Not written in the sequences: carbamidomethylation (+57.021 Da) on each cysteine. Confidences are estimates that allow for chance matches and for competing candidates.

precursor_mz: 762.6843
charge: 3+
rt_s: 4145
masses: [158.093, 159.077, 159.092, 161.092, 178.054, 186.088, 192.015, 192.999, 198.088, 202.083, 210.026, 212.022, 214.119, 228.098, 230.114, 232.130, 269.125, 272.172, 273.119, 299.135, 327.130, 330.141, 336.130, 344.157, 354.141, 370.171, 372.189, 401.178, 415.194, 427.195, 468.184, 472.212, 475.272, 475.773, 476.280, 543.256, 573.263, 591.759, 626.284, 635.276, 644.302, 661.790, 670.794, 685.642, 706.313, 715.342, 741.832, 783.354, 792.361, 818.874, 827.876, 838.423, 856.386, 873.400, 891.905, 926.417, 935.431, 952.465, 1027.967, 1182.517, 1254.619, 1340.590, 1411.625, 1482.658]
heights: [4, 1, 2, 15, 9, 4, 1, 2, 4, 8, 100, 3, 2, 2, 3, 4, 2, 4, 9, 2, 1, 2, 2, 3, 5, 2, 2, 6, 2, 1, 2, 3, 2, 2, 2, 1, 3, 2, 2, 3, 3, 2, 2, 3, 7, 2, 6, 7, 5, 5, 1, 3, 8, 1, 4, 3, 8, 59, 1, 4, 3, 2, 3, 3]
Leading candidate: DTHNDTNREVSAAATAGASNAAAA
Confidence: confident
Alternative assignments: -
Chemical formula: C89H144N32O39; Error: +1.8 ppm; Backbone bonds with an ion: 13 of 23; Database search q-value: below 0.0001; From protein: Uncharacterized protein (LtaPh_3028900, A0A640KMF6); Residues: 434-457; Precursor neutral mass: 2285.031 Da
Annotated peaks: 161.092 (y2); 214.119 (y3-H2O); 230.114 (internal-SAA); 232.130 (y3); 273.119 (internal-ASN); 330.141 (internal-GASN); 336.130 (b3-H2O); 344.157 (internal-ASNA); 354.141 (b3); 468.184 (b4); 591.759 (b10 2+); 635.276 (b11 2+); 661.790 (b12-H2O 2+); 670.794 (b12 2+); 706.313 (b13 2+); 741.832 (b14 2+); 783.354 (b15-H2O 2+); 792.361 (b15 2+); 818.874 (b16-H2O 2+); 827.876 (b16 2+); 856.386 (b17 2+); 891.905 (b18 2+); 926.417 (b19-H2O 2+); 1027.967 (b21 2+); 1182.517 (b10); 1340.590 (b12); 1411.625 (b13); 1482.658 (b14)

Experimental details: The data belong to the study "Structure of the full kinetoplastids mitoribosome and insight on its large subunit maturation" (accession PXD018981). The study's record names Leishmania tarentolae and Trypanosoma cruzi cruzi. Protease: trypsin. Which instrument and fragmentation? Q Exactive and HCD.